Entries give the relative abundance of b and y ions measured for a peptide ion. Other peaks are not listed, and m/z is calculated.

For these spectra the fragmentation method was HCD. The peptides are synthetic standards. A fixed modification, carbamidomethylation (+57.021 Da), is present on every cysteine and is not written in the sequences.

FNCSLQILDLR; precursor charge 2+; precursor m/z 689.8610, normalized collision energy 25
m/z 175.119, Int. 180 <y1> | m/z 262.119, Int. 769 <b2> | m/z 288.203, Int. 679 <y2> | m/z 403.230, Int. 679 <y3> | m/z 422.149, Int. 450 <b3> | m/z 509.181, Int. 120 <b4> | m/z 516.314, Int. 809 <y4> | m/z 559.305, Int. 490 <y9++>
m/z 616.327, Int. 230 <y10++> | m/z 622.265, Int. 140 <b5> | m/z 629.398, Int. 789 <y5> | m/z 750.324, Int. 140 <b6> | m/z 757.457, Int. 999 <y6> | m/z 863.408, Int. 140 <b7> | m/z 870.541, Int. 519 <y7> | m/z 957.573, Int. 829 <y8>
m/z 976.492, Int. 70 <b8> | m/z 1091.519, Int. 50 <b9> | m/z 1117.603, Int. 799 <y9> | m/z 1204.603, Int. 10 <b10> | m/z 1231.646, Int. 40 <y10>

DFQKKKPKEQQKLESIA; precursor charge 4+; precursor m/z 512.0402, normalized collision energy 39
m/z 203.139, Int. 268 <y2> | m/z 263.103, Int. 947 <b2> | m/z 388.227, Int. 474 <b6++> | m/z 391.161, Int. 556 <b3> | m/z 462.589, Int. 113 <b11+++> | m/z 500.801, Int. 309 <b8++> | m/z 505.288, Int. 165 <b12+++> | m/z 519.256, Int. 113 <b4>
m/z 542.982, Int. 402 <b13+++> | m/z 565.322, Int. 330 <b9++> | m/z 585.997, Int. 288 <b14+++> | m/z 615.007, Int. 721 <b15+++> | m/z 629.351, Int. 494 <b10++> | m/z 644.042, Int. 103 <y16+++> | m/z 647.351, Int. 494 <b5> | m/z 693.380, Int. 999 <b11++>
m/z 757.428, Int. 721 <b12++> | m/z 775.446, Int. 494 <b6> | m/z 813.970, Int. 288 <b13++> | m/z 878.491, Int. 175 <b14++>

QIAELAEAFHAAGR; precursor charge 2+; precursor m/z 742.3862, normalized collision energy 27
m/z 175.119, Int. 280 <y1> | m/z 232.140, Int. 130 <y2> | m/z 242.150, Int. 450 <b2> | m/z 303.178, Int. 200 <y3> | m/z 313.187, Int. 180 <b3> | m/z 374.215, Int. 260 <y4> | m/z 442.230, Int. 290 <b4> | m/z 465.233, Int. 110 <y9++>
m/z 511.274, Int. 320 <y5> | m/z 521.775, Int. 110 <y10++> | m/z 555.314, Int. 120 <b5> | m/z 586.296, Int. 120 <y11++> | m/z 621.815, Int. 440 <y12++> | m/z 626.351, Int. 80 <b6> | m/z 658.342, Int. 380 <y6> | m/z 678.357, Int. 90 <y13++>
m/z 729.379, Int. 509 <y7> | m/z 858.422, Int. 619 <y8> | m/z 929.459, Int. 999 <y9> | m/z 1042.543, Int. 579 <y10> | m/z 1171.585, Int. 280 <y11> | m/z 1242.623, Int. 749 <y12>

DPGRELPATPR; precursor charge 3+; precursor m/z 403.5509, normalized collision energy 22
m/z 175.119, Int. 20 <y1> | m/z 213.087, Int. 30 <b2> | m/z 271.158, Int. 999 <y5++> | m/z 272.172, Int. 100 <y2> | m/z 278.130, Int. 90 <b5++> | m/z 334.672, Int. 490 <b6++> | m/z 373.219, Int. 180 <y3> | m/z 383.198, Int. 160 <b7++>
m/z 418.717, Int. 50 <b8++> | m/z 444.257, Int. 290 <y4> | m/z 469.241, Int. 20 <b9++> | m/z 498.783, Int. 250 <y9++> | m/z 541.309, Int. 889 <y5> | m/z 547.309, Int. 70 <y10++> | m/z 555.252, Int. 150 <b5> | m/z 668.336, Int. 290 <b6>
m/z 836.426, Int. 10 <b8>

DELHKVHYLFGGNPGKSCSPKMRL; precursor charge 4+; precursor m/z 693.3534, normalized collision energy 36
m/z 132.102, Int. 64 <y1> | m/z 245.077, Int. 776 <b2> | m/z 288.203, Int. 74 <y2> | m/z 322.699, Int. 53 <y5++> | m/z 366.215, Int. 42 <y6++> | m/z 419.243, Int. 117 <y3> | m/z 420.890, Int. 74 <y11+++> | m/z 430.225, Int. 223 <b7++>
m/z 489.747, Int. 170 <y8++> | m/z 495.220, Int. 255 <b4> | m/z 511.756, Int. 457 <b8++> | m/z 545.941, Int. 53 <y15+++> | m/z 547.338, Int. 53 <y4> | m/z 553.794, Int. 117 <y9++> | m/z 568.298, Int. 330 <b9++> | m/z 582.305, Int. 128 <y10++>
m/z 598.309, Int. 64 <b16+++> | m/z 623.315, Int. 138 <b5> | m/z 630.831, Int. 999 <y11++> | m/z 641.833, Int. 96 <b10++> | m/z 644.391, Int. 510 <y5> | m/z 670.343, Int. 64 <b11++> | m/z 683.677, Int. 53 <y18+++> | m/z 687.853, Int. 74 <y12++>
m/z 698.854, Int. 96 <b12++> | m/z 716.363, Int. 96 <y13++> | m/z 722.383, Int. 181 <b6> | m/z 731.423, Int. 404 <y6> | m/z 744.874, Int. 542 <y14++> | m/z 755.875, Int. 138 <b13++> | m/z 759.398, Int. 85 <y20+++> | m/z 805.084, Int. 64 <y21+++>
m/z 818.408, Int. 733 <y15++> | m/z 859.442, Int. 106 <b7> | m/z 874.950, Int. 181 <y16++> | m/z 891.454, Int. 372 <y7> | m/z 956.482, Int. 149 <y17++> | m/z 978.486, Int. 850 <y8> | m/z 1106.581, Int. 96 <y9> | m/z 1163.602, Int. 128 <y10>
m/z 1260.655, Int. 181 <y11>

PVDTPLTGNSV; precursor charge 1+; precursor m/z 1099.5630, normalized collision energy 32
m/z 197.128, Int. 100 <b2> | m/z 205.118, Int. 10 <y2> | m/z 312.155, Int. 200 <b3> | m/z 319.161, Int. 20 <y3> | m/z 413.203, Int. 400 <b4> | m/z 477.230, Int. 150 <y5> | m/z 510.256, Int. 180 <b5> | m/z 590.314, Int. 30 <y6>
m/z 623.340, Int. 250 <b6> | m/z 687.367, Int. 999 <y7> | m/z 724.388, Int. 130 <b7> | m/z 781.409, Int. 70 <b8> | m/z 788.415, Int. 110 <y8> | m/z 895.452, Int. 90 <b9> | m/z 982.484, Int. 90 <b10>

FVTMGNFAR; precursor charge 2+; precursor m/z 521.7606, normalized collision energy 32
m/z 175.119, Int. 80 <y1> | m/z 247.144, Int. 200 <b2> | m/z 348.192, Int. 70 <b3> | m/z 393.224, Int. 20 <y3> | m/z 507.267, Int. 30 <y4> | m/z 564.289, Int. 320 <y5> | m/z 695.329, Int. 230 <y6> | m/z 796.377, Int. 999 <y7>
m/z 895.445, Int. 50 <y8>

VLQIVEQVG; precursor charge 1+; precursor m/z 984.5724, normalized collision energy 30
m/z 175.108, Int. 30 <y2> | m/z 213.160, Int. 230 <b2> | m/z 303.166, Int. 30 <y3> | m/z 341.218, Int. 999 <b3> | m/z 454.302, Int. 420 <b4> | m/z 553.371, Int. 170 <b5> | m/z 682.413, Int. 170 <b6> | m/z 810.472, Int. 150 <b7>
m/z 909.540, Int. 70 <b8>

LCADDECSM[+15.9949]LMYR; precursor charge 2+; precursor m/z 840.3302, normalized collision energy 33
m/z 175.119, Int. 392 <y1> | m/z 274.122, Int. 999 <b2> | m/z 338.182, Int. 523 <y2> | m/z 345.159, Int. 131 <b3> | m/z 460.186, Int. 83 <b4> | m/z 469.223, Int. 488 <y3> | m/z 575.213, Int. 59 <b5> | m/z 582.307, Int. 309 <y4>
m/z 704.256, Int. 36 <b6> | m/z 729.342, Int. 119 <y5> | m/z 783.788, Int. 36 <y12++> | m/z 816.374, Int. 321 <y6> | m/z 976.405, Int. 392 <y7> | m/z 1098.354, Int. 24 <b9> | m/z 1105.448, Int. 262 <y8> | m/z 1220.474, Int. 250 <y9>
m/z 1335.501, Int. 404 <y10> | m/z 1406.538, Int. 571 <y11> | m/z 1566.569, Int. 48 <y12>

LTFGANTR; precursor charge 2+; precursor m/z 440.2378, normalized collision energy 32
m/z 175.119, Int. 130 <y1> | m/z 215.139, Int. 190 <b2> | m/z 276.167, Int. 20 <y2> | m/z 333.172, Int. 40 <y6++> | m/z 390.210, Int. 70 <y3> | m/z 461.247, Int. 150 <y4> | m/z 518.268, Int. 839 <y5> | m/z 665.337, Int. 999 <y6>
m/z 766.384, Int. 310 <y7>

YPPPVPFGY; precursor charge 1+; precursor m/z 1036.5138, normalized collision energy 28
m/z 182.081, Int. 30 <y1> | m/z 261.123, Int. 170 <b2> | m/z 358.176, Int. 70 <b3> | m/z 483.224, Int. 220 <y4> | m/z 554.297, Int. 430 <b5> | m/z 679.345, Int. 50 <y6> | m/z 776.398, Int. 999 <y7> | m/z 798.419, Int. 30 <b7>
m/z 873.451, Int. 410 <y8>

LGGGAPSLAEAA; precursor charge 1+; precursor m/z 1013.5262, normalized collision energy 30
m/z 161.092, Int. 30 <y2> | m/z 285.156, Int. 50 <b4> | m/z 356.193, Int. 290 <b5> | m/z 361.172, Int. 40 <y4> | m/z 453.246, Int. 70 <b6> | m/z 474.256, Int. 30 <y5> | m/z 540.278, Int. 260 <b7> | m/z 653.362, Int. 280 <b8>
m/z 658.341, Int. 999 <y7> | m/z 724.399, Int. 210 <b9> | m/z 729.378, Int. 30 <y8> | m/z 853.441, Int. 170 <b10> | m/z 924.479, Int. 90 <b11>